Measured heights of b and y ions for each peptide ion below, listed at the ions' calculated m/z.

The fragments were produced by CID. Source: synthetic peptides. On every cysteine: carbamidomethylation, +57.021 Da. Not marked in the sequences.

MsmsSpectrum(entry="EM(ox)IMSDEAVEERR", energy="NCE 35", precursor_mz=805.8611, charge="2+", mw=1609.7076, mz_values=np.array([331.220, 444.730, 460.263, 502.244, 723.269, 741.340, 759.411, 888.453, 1280.502]), intensity_values=np.array([33, 44, 22, 11, 22, 100, 33, 78, 11]), assignment=["y2", "y7^2+", "y3", "y8^2+", "b6", "y12^2+", "y6", "y7", "b11"])

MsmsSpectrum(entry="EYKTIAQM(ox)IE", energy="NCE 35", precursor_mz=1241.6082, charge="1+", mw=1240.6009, mz_values=np.array([408.180, 421.208, 522.256, 536.238, 607.276, 635.340, 706.377, 720.360, 821.407, 834.436, 949.502, 981.471, 1094.555, 1112.566]), intensity_values=np.array([5, 4, 5, 5, 22, 17, 24, 18, 13, 35, 32, 25, 100, 28]), assignment=["y3", "b3", "b4", "y4", "y5", "b5", "b6", "y6", "y7", "b7", "y8", "b8", "b9", "y9"])

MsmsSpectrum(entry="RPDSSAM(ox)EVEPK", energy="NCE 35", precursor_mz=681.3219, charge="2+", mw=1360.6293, mz_values=np.array([244.166, 254.161, 369.188, 373.208, 445.687, 456.220, 472.277, 495.221, 559.743, 601.319, 614.289, 761.325, 890.367, 906.424, 989.436, 993.456, 1108.483, 1118.478, 1205.535]), intensity_values=np.array([38, 11, 21, 2, 5, 1, 13, 2, 2, 2, 4, 4, 24, 1, 18, 25, 13, 100, 4]), assignment=["y2", "b2", "b3", "y3", "b8^2+", "b4", "y4", "b9^2+", "b10^2+", "y5", "b6", "b7", "b8", "y8", "b9", "y9", "y10", "b10", "y11"])

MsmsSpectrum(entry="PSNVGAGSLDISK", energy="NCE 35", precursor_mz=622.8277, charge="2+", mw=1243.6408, mz_values=np.array([185.092, 234.145, 299.135, 347.229, 398.203, 424.230, 455.225, 462.256, 473.764, 526.262, 530.785, 574.301, 575.340, 583.283, 662.372, 670.315, 719.393, 783.400, 790.430, 847.452, 898.427, 946.520, 1011.511, 1060.563, 1098.543, 1147.595]), intensity_values=np.array([1, 6, 13, 6, 19, 1, 3, 5, 2, 7, 3, 4, 5, 2, 8, 2, 30, 2, 16, 100, 9, 14, 9, 12, 4, 7]), assignment=["b2", "y2", "b3", "y3", "b4", "y9^2+", "b5", "y4", "y10^2+", "b6", "y11^2+", "y12^2+", "y5", "b7", "y6", "b8", "y7", "b9", "y8", "y9", "b10", "y10", "b11", "y11", "b12", "y12"])

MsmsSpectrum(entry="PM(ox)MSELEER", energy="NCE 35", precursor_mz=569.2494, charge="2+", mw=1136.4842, mz_values=np.array([175.119, 245.095, 304.162, 376.136, 433.204, 463.168, 520.723, 546.288, 592.211, 675.331, 705.295, 762.363, 834.337, 893.403, 963.380, 1040.439]), intensity_values=np.array([4, 32, 33, 10, 9, 5, 10, 25, 6, 12, 4, 44, 14, 100, 4, 14]), assignment=["y1", "b2", "y2", "b3", "y3", "b4", "y8^2+", "y4", "b5", "y5", "b6", "y6", "b7", "y7", "b8", "y8"])

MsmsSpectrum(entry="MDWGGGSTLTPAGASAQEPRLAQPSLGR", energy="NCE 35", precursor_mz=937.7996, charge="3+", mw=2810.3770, mz_values=np.array([433.154, 490.175, 529.309, 547.197, 547.825, 604.218, 676.376, 691.250, 711.894, 755.410, 790.929, 792.298, 819.440, 841.489, 903.484, 905.382, 954.008, 1006.430, 1010.550, 1061.074, 1094.643, 1104.590, 1133.101, 1161.612, 1190.571, 1283.162, 1302.578]), intensity_values=np.array([1, 2, 2, 1, 5, 3, 2, 2, 4, 7, 3, 4, 7, 1, 100, 9, 58, 7, 26, 23, 2, 14, 12, 16, 20, 2, 6]), assignment=["b3", "b4", "y5", "b5", "y10^2+", "b6", "y12^2+", "b7", "y13^2+", "y14^2+", "y15^2+", "b8", "y16^2+", "y8", "y18^2+", "b9", "y19^2+", "b10", "y20^2+", "y21^2+", "y10", "y22^2+", "y23^2+", "y24^2+", "b24^2+", "y26^2+", "b14"])

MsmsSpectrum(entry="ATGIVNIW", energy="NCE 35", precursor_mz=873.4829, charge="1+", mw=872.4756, mz_values=np.array([318.181, 432.224, 442.266, 531.293, 556.309, 644.377, 669.393, 701.398, 802.446]), intensity_values=np.array([1, 2, 4, 5, 9, 1, 100, 2, 4]), assignment=["y2", "y3", "b5", "y4", "b6", "y5", "b7", "y6", "y7"])

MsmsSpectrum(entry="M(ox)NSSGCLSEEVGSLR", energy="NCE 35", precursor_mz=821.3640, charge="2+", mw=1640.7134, mz_values=np.array([262.086, 288.203, 349.118, 375.235, 432.257, 436.150, 493.171, 531.325, 575.282, 647.309, 653.202, 660.367, 690.825, 747.846, 766.286, 789.410, 853.318, 876.442, 982.360, 989.526, 1111.403, 1149.557, 1206.578, 1210.471, 1267.493, 1293.610, 1354.525, 1380.642, 1467.609, 1494.685]), intensity_values=np.array([10, 9, 9, 12, 80, 4, 2, 41, 3, 2, 7, 36, 4, 8, 15, 82, 8, 100, 8, 41, 17, 24, 41, 34, 8, 49, 5, 26, 10, 2]), assignment=["b2", "y2", "b3", "y3", "y4", "b4", "b5", "y5", "y10^2+", "y12^2+", "b6", "y6", "y13^2+", "y14^2+", "b7", "y7", "b8", "y8", "b9", "y9", "b10", "y10", "y11", "b11", "b12", "y12", "b13", "y13", "b14", "y14"])

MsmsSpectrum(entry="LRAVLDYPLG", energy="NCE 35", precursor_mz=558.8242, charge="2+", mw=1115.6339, mz_values=np.array([286.176, 416.240, 440.298, 449.239, 464.766, 502.282, 521.308, 553.382, 668.409, 677.350, 831.472, 847.456, 928.525]), intensity_values=np.array([38, 5, 8, 16, 75, 6, 100, 4, 20, 5, 80, 1, 2]), assignment=["y3", "b7^2+", "b4", "y4", "b8^2+", "y9^2+", "b9^2+", "b5", "b6", "y6", "b7", "y8", "b8"])

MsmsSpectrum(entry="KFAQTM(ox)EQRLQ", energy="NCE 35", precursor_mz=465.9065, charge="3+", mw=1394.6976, mz_values=np.array([147.076, 260.160, 272.664, 276.171, 288.661, 337.185, 347.208, 362.178, 410.703, 416.262, 426.700, 475.266, 490.729, 525.256, 544.320, 560.774, 568.779, 576.314, 625.322, 634.309, 673.363, 723.349, 820.398, 852.392]), intensity_values=np.array([17, 22, 4, 9, 4, 9, 11, 33, 26, 46, 24, 17, 15, 9, 54, 22, 46, 20, 100, 13, 100, 11, 2, 4]), assignment=["y1", "y2", "y4^2+", "b2", "b5^2+", "y5^2+", "b3", "b6^2+", "y6^2+", "y3", "b7^2+", "b4", "b8^2+", "y8^2+", "y4", "y9^2+", "b9^2+", "b5", "b10^2+", "y10^2+", "y5", "b6", "y6", "b7"])

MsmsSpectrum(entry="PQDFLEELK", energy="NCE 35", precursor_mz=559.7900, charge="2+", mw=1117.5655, mz_values=np.array([226.119, 260.197, 341.146, 389.239, 447.234, 488.214, 511.264, 518.282, 601.298, 631.366, 730.341, 778.435, 859.383, 893.461, 972.467, 1021.520]), intensity_values=np.array([21, 21, 19, 9, 1, 8, 6, 12, 5, 11, 9, 24, 32, 100, 10, 18]), assignment=["b2", "y2", "b3", "y3", "y7^2+", "b4", "y8^2+", "y4", "b5", "y5", "b6", "y6", "b7", "y7", "b8", "y8"])

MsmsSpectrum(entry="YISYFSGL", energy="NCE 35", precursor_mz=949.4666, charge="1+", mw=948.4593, mz_values=np.array([276.155, 277.155, 364.187, 423.224, 527.250, 586.287, 673.319, 674.318, 761.350, 786.403, 818.372]), intensity_values=np.array([4, 5, 11, 47, 13, 57, 99, 100, 68, 5, 97]), assignment=["y3", "b2", "b3", "y4", "b4", "y5", "y6", "b5", "b6", "y7", "b7"])